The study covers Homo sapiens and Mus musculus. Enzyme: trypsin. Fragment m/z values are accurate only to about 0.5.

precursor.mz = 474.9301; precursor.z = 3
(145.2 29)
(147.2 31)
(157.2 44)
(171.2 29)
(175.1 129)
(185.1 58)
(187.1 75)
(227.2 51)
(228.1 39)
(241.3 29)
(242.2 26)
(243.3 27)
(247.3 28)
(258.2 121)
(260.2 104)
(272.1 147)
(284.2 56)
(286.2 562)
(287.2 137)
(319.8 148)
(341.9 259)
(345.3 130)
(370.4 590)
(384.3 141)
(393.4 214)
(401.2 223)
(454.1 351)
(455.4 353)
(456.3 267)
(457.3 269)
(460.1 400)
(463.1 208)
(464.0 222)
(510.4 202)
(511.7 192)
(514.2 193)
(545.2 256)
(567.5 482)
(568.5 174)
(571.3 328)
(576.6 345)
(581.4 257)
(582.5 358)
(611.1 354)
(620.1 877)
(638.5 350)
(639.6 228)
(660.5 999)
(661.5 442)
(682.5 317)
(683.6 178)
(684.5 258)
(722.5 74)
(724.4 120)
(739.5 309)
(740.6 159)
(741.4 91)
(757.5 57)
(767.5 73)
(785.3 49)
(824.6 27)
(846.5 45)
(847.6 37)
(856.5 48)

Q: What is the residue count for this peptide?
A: The peptide is 11 residues long.

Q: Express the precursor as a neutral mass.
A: Applying (m/z − 1.00728) × 3 yields 1421.768 Da.

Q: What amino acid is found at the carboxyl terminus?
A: K, that is, lysine.

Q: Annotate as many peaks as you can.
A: 147.2 y1 | 260.2 y2 | 510.4 y4 | 272.1 b4(2+) | 785.3 b6 | 393.4 b6(2+) | 457.3 b7(2+) | 582.5 b9(2+) | 319.8 y5(2+) or b5-H2O(2+) | 384.3 y6(2+) or b6-H2O(2+)

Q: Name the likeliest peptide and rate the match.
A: C(+57.02)RLLLEQYSLK
How sure: probable, 95%
Close rivals: none